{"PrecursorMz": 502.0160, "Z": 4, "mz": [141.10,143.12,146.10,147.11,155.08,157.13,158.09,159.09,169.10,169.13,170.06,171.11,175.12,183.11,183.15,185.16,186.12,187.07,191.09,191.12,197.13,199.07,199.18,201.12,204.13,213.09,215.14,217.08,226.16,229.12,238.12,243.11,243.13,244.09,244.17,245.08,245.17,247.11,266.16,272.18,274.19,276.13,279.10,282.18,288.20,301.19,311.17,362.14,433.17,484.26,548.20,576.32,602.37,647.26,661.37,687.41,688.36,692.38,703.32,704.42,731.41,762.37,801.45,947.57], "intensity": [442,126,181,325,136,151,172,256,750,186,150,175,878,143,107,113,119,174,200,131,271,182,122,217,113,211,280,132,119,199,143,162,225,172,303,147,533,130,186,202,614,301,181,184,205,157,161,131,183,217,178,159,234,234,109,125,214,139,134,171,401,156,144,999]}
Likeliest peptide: YDYTAYPALPDILHKPK
How sure: 90%
Molecular formula: C96H141N21O26
Calculated mass: 2004.0357 Da
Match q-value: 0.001
Observed mass: 2004.035 Da
Ions assigned:
* 147.11 = y1
* 226.16 = y2-H2O
* 244.17 = y2
* 279.10 = b2
* 947.57 = y8

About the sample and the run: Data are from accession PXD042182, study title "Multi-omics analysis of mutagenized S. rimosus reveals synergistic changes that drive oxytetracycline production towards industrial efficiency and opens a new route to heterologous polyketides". Organism of origin: Streptomyces rimosus subsp. rimosus. Digestion of the proteins employed trypsin. Note that the instrument was Q Exactive HF. Multiply charged fragments may be listed at their singly charged m/z, since the data were charge-deconvoluted.